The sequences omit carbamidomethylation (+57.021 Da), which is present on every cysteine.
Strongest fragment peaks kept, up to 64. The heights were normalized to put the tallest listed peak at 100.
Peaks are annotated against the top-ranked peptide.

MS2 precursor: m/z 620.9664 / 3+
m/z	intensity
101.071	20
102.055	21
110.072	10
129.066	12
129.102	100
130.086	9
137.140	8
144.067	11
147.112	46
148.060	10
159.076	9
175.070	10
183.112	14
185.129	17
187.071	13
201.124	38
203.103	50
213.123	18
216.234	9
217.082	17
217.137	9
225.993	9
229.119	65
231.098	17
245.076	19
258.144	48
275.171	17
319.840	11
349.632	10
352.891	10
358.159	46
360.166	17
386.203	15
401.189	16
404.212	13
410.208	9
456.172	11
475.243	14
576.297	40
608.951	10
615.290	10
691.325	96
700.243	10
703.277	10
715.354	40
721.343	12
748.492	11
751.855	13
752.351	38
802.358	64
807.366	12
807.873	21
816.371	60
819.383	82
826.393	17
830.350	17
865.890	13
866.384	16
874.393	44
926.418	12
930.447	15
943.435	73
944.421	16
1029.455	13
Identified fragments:
- 101.071: imm(Q)
- 102.055: imm(E)
- 129.102: y1-H2O
- 130.086: y1-NH3
- 147.112: y1
- 201.124: a2
- 217.082: internal DT
- 229.119: b2
- 245.076: internal DE
- 258.144: y2-NH3
- 275.171: y2
- 358.159: b3
- 386.203: y3-H2O
- 401.189: y7-H2O^2+
- 404.212: y3
- 475.243: y4
- 576.297: y5
- 615.290: parent-NH3^3+
- 691.325: y6
- 802.358: y7-NH3
- 807.873: y14-H2O^2+
- 819.383: y7
- 865.890: y15-NH3^2+
- 874.393: y15^2+
- 926.418: b8-NH3
- 943.435: b8
Candidate: IDEIKNDN[+0.9840]VQDTAEQK (possible); or IDEIKN[+0.9840]DNVQDTAEQK (possible)
Positional isomers that this scan does not fully resolve.

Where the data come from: The biological source of the sample is Homo sapiens. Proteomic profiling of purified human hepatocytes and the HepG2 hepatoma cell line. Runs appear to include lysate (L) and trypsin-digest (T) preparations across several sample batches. Protein digestion was performed with trypsin. How were the ions fragmented? By HCD.